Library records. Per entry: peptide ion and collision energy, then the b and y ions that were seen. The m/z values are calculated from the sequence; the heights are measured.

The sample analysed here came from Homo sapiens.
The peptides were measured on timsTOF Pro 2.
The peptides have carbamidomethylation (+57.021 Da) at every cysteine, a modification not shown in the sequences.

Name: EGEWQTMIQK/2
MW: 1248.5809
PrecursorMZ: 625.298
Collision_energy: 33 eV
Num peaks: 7
316.114 85 b3
388.255 87 y3
502.193 68 b4
519.296 100 y4
620.344 12 y5
748.402 29 y6
934.482 93 y7

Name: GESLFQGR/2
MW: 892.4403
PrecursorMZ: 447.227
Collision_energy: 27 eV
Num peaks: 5
274.103 29 b3
360.199 26 y3
507.267 100 y4
620.352 63 y5
707.383 86 y6

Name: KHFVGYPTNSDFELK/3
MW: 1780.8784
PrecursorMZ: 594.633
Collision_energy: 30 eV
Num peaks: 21
260.197 46 y2
266.161 27 b2
366.695 50 b6++
389.239 34 y3
413.230 33 b3
415.221 17 b7++
465.745 18 b8++
512.298 27 b4
525.759 100 y9++
536.308 40 y4
651.335 45 y5
697.330 50 b12++
732.383 34 b6
738.367 46 y6
761.852 20 b13++
852.410 79 y7
930.483 38 b8
953.457 44 y8
1044.526 41 b9
1050.510 20 y9
1393.654 31 b12

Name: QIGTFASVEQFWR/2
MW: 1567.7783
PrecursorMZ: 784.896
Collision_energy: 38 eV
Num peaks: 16
361.198 62 y2
400.219 59 b4
508.267 46 y3
618.325 33 b6
636.325 62 y4
705.357 55 b7
765.368 36 y5
864.436 56 y6
933.468 85 b9
951.468 38 y7
1022.505 100 y8
1061.526 44 b10
1169.574 25 y9
1208.595 46 b11
1270.621 42 y10
1327.643 56 y11

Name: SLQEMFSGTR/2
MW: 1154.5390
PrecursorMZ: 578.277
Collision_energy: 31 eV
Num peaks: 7
329.182 100 b3
420.220 68 y4
567.289 60 y5
589.265 53 b5
698.329 66 y6
827.372 85 y7
955.430 50 y8

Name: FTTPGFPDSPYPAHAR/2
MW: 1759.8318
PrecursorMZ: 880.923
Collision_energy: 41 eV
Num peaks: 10
551.305 32 y5
651.314 48 b6
714.368 49 y6
748.366 100 b7
811.421 66 y7
863.393 55 b8
898.453 47 y8
1047.478 6 b10
1110.533 45 y10
1411.675 39 y13

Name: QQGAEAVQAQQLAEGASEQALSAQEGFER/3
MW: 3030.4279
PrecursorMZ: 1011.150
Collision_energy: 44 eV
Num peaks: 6
451.230 73 y3
637.294 100 y5
836.390 81 y7
923.422 92 y8
1010.982 53 y19++
1235.601 23 y11

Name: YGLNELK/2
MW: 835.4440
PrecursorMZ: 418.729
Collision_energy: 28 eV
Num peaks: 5
260.197 41 y2
503.282 80 y4
577.262 29 b5
616.366 18 y5
673.388 100 y6

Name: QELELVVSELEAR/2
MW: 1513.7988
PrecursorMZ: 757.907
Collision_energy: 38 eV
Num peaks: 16
258.108 84 b2
371.193 62 b3
375.199 96 y3
488.283 67 y4
500.235 83 b4
613.319 64 b5
617.325 46 y5
704.357 68 y6
712.388 33 b6
803.426 100 y7
902.494 28 y8
1015.578 77 y9
1144.621 71 y10
1257.705 76 y11
1269.657 63 b11
1386.747 56 y12

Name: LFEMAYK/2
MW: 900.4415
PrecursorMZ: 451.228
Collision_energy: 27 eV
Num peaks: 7
310.176 33 y2
381.213 26 y3
390.202 35 b3
512.254 29 y4
641.296 100 y5
755.343 23 b6
788.365 44 y6

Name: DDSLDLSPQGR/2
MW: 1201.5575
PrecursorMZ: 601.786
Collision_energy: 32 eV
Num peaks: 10
231.061 53 b2
318.093 57 b3
431.177 48 b4
457.252 44 y4
544.284 100 y5
546.204 36 b5
657.368 34 y6
659.288 27 b6
772.395 51 y7
885.479 37 y8

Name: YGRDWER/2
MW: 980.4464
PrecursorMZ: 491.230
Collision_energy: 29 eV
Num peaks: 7
377.193 78 b3
490.241 28 y3
492.220 100 b4
605.268 56 y4
678.299 45 b5
807.342 57 b6
818.390 81 y6